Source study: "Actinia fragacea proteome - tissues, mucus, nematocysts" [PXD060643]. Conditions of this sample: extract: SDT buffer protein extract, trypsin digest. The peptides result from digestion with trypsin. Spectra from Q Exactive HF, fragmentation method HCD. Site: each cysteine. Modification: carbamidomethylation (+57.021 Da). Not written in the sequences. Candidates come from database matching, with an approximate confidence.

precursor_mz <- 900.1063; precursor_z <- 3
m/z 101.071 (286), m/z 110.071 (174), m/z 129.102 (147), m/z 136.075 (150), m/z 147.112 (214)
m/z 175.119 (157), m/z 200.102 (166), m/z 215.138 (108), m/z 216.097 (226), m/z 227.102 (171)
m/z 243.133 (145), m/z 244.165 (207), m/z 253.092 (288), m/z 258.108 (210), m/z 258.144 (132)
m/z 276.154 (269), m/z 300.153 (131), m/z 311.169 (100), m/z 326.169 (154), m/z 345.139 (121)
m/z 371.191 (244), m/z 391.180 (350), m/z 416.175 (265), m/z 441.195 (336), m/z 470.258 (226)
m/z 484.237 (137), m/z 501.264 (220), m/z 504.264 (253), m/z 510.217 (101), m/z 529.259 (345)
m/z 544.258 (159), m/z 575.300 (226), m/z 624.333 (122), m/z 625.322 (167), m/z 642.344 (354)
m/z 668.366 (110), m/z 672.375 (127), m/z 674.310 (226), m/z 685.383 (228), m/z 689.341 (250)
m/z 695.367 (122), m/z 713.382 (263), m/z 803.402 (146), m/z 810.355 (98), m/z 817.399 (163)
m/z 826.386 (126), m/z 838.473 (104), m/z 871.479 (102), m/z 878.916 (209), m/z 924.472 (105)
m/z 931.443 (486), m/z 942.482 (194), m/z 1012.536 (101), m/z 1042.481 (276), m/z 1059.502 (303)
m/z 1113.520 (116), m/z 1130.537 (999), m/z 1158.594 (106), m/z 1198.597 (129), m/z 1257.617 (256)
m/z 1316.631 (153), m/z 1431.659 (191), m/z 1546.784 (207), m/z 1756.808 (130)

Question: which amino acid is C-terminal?
Lysine [K].

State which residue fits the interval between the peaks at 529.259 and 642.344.
A difference of 113.085 is observed; it matches leucine or isoleucine (L/I), residue mass 113.084.

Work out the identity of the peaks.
{"imm Q": 101.071, "y1-H2O": 129.102, "y1": 147.112, "int. AQ": 200.102, "int. EL-CO": 215.138, "int. SQ": 216.097, "int. PE": 227.102, "int. EL": 243.133, "int. QE": 258.108, "y2-H2O": 258.144, "y2": 276.154, "int. ALD": 300.153, "int. PEV": 326.169, "int. SQE": 345.139, "int. QEL": 371.191, "y3": 391.180, "b4": 416.175, "int. PEVD": 441.195, "a5": 501.264, "y4": 504.264, "b5": 529.259, "y5": 575.300, "b6-H2O": 624.333, "b6-NH3": 625.322, "b6": 642.344, "a7": 685.383, "y6": 689.341, "b7-H2O": 695.367, "b7": 713.382, "y7": 817.399, "y16^2+": 878.916, "b9-H2O": 924.472, "y8": 931.443, "b9": 942.482, "y9-NH3": 1042.481, "y9": 1059.502, "y10-NH3": 1113.520, "y10": 1130.537, "y12": 1316.631, "y13": 1431.659}

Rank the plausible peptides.
ASQELLAQTPEVDSVAQNQNALDEK
Estimated probability: 99%

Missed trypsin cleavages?
It has none.

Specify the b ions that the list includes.
b4, b5, b6, b7 and b9.